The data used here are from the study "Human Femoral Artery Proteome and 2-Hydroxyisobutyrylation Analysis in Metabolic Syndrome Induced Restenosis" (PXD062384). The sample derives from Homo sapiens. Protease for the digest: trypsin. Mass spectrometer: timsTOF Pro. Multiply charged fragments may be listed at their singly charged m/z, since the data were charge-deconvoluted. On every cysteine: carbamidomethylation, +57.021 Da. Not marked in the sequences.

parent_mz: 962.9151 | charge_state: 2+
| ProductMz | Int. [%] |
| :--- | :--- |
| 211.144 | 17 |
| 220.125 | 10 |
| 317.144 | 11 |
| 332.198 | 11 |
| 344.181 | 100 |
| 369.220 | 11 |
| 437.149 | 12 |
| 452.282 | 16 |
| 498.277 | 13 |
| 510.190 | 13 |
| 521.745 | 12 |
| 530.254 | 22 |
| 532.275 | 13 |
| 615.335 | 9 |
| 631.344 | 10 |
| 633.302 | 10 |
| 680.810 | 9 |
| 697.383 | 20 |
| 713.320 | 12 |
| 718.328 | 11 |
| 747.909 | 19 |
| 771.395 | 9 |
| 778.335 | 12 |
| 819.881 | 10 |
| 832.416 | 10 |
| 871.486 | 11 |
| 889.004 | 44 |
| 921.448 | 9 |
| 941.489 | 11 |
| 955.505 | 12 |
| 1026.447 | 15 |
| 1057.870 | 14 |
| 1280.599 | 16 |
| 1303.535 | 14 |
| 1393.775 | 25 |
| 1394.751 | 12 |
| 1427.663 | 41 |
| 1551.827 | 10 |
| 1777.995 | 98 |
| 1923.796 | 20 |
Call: TNTNVNCPIECFMPLD
Probability correct: 55%
Assignments:
b3: 317.144
y3: 344.181
b5: 530.254
b11: 1303.535